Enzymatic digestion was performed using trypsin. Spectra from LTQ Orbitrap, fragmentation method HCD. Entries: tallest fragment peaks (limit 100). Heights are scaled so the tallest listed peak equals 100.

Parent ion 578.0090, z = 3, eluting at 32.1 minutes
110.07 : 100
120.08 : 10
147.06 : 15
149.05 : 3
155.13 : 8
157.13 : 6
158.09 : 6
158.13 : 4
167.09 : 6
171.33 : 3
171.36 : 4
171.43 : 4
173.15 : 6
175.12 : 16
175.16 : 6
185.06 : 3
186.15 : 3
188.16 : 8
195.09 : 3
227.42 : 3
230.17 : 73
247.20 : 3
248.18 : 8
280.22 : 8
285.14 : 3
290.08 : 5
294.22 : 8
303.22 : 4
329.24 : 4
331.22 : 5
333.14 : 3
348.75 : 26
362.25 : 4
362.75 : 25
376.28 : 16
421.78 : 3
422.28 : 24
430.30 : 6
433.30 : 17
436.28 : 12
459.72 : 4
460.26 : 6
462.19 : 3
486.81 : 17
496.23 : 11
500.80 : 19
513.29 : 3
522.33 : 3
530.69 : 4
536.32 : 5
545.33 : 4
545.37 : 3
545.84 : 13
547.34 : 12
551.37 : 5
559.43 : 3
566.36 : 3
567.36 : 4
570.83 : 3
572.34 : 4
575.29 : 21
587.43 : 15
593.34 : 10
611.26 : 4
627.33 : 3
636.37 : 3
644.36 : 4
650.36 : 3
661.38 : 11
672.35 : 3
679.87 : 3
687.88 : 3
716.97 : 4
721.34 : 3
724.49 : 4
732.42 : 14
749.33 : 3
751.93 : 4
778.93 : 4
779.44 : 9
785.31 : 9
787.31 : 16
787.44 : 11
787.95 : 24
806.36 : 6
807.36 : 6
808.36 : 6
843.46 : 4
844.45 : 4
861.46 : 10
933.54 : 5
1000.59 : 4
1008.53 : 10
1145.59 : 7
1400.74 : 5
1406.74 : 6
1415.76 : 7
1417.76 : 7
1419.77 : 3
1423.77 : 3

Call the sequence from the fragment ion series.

Given a precursor m/z of 578.0090 and a charge of 3+, the neutral mass equals 1731.005 Da.

y fragments, read from the C-terminus, starting with one water and one proton (19.018):
y1 376.28: +357.26 = K(+229.16)
y2 433.30: +57.02 = G
y3 547.34: +114.04 = N
y4 661.38: +114.04 = N
y5 732.42: +71.04 = A
y6 861.46: +129.04 = E
y7 1008.53: +147.07 = F
y8 1145.59: +137.06 = H
Delta (MH+ - last y): 586.42 = K(+229.16) with the terminal +229.16

b ladder, starting at 1.007 for a proton, read from the N-terminus:
b1 587.43: +586.42 = K(+229.16) with the terminal +229.16
b2 724.49: +137.06 = H
b4 1000.59: +276.10 = a gap that fits E + F (order open)

The peptide comes out as [+229.1629]-K[+229.1629]HFEANNGK[+229.1629], calculated mass 1731.004 Da.

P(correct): 0.99
Fragment assignments: 110.07 = immonium H | 120.08 = immonium F | 230.17 = cleaved tag | 294.22 = b1++ | 362.75 = b2++ | 376.28 = y1 | 433.30 = y2 | 436.28 = b3++ | 500.80 = b4++ | 536.32 = b5++ | 547.34 = y3 | 559.43 = a1 | 572.34 = parent-NH3+++ | 587.43 = b1 | 593.34 = b6++ | 644.36 = y4-NH3 | 650.36 = b7++ | 661.38 = y4 | 724.49 = b2 | 732.42 = y5 | 843.46 = y6-H2O | 861.46 = y6 | 1000.59 = b4 | 1008.53 = y7 | 1145.59 = y8